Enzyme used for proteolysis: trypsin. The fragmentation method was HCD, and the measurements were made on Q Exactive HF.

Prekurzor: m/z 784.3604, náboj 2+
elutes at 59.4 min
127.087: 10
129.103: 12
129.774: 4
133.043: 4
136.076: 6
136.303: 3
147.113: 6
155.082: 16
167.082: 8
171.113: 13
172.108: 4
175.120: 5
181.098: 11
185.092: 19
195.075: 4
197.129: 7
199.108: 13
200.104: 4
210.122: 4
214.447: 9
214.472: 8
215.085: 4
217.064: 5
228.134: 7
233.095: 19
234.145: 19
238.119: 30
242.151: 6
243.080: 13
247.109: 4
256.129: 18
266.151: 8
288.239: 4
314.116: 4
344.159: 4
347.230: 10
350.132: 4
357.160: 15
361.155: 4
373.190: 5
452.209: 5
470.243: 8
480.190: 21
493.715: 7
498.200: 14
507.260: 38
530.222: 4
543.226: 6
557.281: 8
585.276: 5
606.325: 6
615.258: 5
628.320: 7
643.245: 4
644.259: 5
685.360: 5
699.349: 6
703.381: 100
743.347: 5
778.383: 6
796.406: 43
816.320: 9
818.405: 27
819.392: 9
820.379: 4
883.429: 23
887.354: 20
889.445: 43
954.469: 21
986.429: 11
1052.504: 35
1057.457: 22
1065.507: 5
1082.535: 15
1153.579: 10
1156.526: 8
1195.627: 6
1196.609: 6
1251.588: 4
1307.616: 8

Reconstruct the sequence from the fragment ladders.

Precursor neutral mass is 1566.706 Da (m/z 784.3604, charge state 2+).

y series, C-terminal end first, starting from the mass of water plus a proton (19.018):
y1 147.113: +128.095 = K
y2 234.145: +87.032 = S
y3 347.230: +113.085 = L/I
y4 507.260: +160.030 = C(+57.02)
y5 606.325: +99.065 = V
y6 703.381: +97.056 = P
y7 818.405: +115.024 = D
y8 889.445: +71.040 = A
y9 1052.504: +163.059 = Y
y 1307.616: +255.112 = a gap that this step does not resolve
Going from the last y ion to the whole peptide (MH+): 260.10 = perhaps E + M, or P + Y (order unknown)

What the steps support is [260.10 Da][255.112 Da]YADPVC[Carbamidomethyl]LSK; they leave the rest open. Read L as L or I.

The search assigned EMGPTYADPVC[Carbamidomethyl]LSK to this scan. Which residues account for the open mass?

EM weighs 260.083, for the gap of 260.10.
GPT weighs 255.122, for the gap of 255.112.
Peptide mass: 1566.706 Da (calculated).

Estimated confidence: 99%
Matched peaks: 703.381: y6, 889.445: y8, 507.260: y4, 1052.504: y9, 238.119: int GPT-H2O, 818.405: y7, 233.095: a2, 234.145: y2, 256.129: int GPT, 357.160: int PVC[Carbamidomethyl], 498.200: b5-H2O, 243.080: b2-H2O, 129.103: y1-H2O, 347.230: y3, 470.243: int PVC[Carbamidomethyl]L, 1307.616: y12, 136.076: imm. Y, 606.325: y5, 147.113: y1, 373.190: int VC[Carbamidomethyl]L, 685.360: y6-H2O, 350.132: int YAD, 361.155: int C[Carbamidomethyl]LS, 133.043: imm. C(cam)